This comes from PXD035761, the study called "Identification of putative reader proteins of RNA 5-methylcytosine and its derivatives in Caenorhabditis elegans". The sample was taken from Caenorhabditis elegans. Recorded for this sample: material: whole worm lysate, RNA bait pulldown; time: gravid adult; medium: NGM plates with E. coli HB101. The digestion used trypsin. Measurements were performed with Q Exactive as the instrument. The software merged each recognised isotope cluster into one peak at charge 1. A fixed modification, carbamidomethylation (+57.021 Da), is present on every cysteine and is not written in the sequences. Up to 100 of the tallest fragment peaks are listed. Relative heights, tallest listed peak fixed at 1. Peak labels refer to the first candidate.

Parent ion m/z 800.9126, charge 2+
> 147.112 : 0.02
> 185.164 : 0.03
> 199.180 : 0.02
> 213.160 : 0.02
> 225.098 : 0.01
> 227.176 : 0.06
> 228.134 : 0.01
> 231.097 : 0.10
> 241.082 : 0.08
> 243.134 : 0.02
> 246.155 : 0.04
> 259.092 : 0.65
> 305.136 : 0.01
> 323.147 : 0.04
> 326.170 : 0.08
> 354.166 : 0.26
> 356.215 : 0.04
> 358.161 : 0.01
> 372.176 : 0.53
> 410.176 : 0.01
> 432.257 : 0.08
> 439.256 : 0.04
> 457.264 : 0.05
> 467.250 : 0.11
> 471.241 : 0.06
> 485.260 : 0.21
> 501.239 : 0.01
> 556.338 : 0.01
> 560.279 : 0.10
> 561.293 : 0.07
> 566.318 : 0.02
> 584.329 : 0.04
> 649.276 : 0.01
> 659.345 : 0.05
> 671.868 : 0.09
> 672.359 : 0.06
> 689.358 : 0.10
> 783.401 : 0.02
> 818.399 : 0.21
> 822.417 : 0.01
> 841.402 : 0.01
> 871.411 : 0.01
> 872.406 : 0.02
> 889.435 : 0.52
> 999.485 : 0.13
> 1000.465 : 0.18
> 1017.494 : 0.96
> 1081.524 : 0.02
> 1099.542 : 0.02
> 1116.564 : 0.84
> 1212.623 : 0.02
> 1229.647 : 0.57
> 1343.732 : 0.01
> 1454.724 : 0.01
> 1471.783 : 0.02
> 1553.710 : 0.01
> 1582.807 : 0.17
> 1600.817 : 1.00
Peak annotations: 147.112 [y1], 185.164 [int LV-CO], 199.180 [int IL-CO], 213.160 [int LV], 227.176 [int IL], 228.134 [int VQ], 231.097 [a2], 241.082 [b2-H2O], 243.134 [int EI], 259.092 [b2], 354.166 [b3-H2O], 356.215 [int EIL], 372.176 [b3], 432.257 [y3], 457.264 [a4], 467.250 [b4-H2O], 485.260 [b4], 556.338 [a5], 561.293 [y4], 566.318 [b5-H2O], 584.329 [b5], 671.868 [y11++], 689.358 [y5], 818.399 [y6], 872.406 [y7-NH3], 889.435 [y7], 999.485 [y8-H2O], 1000.465 [y8-NH3], 1017.494 [y8], 1099.542 [y9-NH3], 1116.564 [y9], 1212.623 [y10-NH3], 1229.647 [y10], 1454.724 [b12], 1471.783 [y12], 1600.817 [p]
Putative peptide: EEILVQAEQEREK - high
Mods: none; Monoisotopic mass: 1599.8104 Da; Matched intensity: 90%; Cleavages seen: 11 of 12; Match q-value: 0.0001; Source protein: Guanine nucleotide-binding protein-like 3 homolog (nst-1, Q21086); Protein positions: 59-71; Precursor neutral mass: 1599.811 Da; Order taken from the database: R11-E12